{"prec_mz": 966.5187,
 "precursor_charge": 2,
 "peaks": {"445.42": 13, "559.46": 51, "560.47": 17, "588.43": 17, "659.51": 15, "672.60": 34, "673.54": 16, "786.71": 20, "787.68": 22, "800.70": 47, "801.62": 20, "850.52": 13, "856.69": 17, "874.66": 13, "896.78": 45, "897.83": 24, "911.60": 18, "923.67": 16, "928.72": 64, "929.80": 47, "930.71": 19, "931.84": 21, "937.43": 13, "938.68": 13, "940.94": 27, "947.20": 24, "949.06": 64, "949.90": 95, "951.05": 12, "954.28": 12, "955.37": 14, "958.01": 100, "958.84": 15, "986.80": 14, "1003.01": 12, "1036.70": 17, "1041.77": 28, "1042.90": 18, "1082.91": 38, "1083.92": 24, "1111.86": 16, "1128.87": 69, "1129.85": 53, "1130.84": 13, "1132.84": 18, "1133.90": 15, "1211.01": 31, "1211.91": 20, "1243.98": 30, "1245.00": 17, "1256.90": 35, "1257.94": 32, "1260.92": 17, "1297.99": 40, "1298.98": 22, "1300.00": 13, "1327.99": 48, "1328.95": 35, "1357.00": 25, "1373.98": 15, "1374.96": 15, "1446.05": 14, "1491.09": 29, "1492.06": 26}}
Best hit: QLSIYAQSLQQLNNGVR - 99%
Bonds covered: 10 of 16
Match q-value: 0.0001
Neutral mass: 1931.023 Da
Order not shown by the fragments: Q1-I4, N14-R17
Identified fragments:
445.42 y4+
559.46 y5+
672.60 y6+
800.70 y7+
928.72 y8+
1041.77 y9+
1128.87 y10+
1256.90 y11+
1327.99 y12+
1491.09 y13+
1132.84 b10+
1260.92 b11+
1373.98 b12+
588.43 b5-NH3+
659.51 b6-NH3+
786.71 b7-H2O+
787.68 b7-NH3+
874.66 b8-NH3+
986.80 b9-H2O+
1357.00 b12-NH3+
958.01 parent-H2O++
560.47 y5+ iso1
673.54 y6+ iso1
801.62 y7+ iso1
929.80 y8+ iso1
1042.90 y9+ iso1
1129.85 y10+ iso1
1133.90 b10+ iso1
1257.94 y11+ iso1
1328.95 y12+ iso1
1374.96 b12+ iso1
1492.06 y13+ iso1

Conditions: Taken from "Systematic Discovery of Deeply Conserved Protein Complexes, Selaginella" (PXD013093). Sample: Selaginella moellendorffii. Conditions of this sample: run type: fraction series; material: green tissue; extract: native protein extract, size exclusion chromatography; fraction: SEC fraction 20. The protease used was trypsin. The peptides were measured on Orbitrap Fusion Lumos. Expect fragment mass errors of up to 0.5 m/z.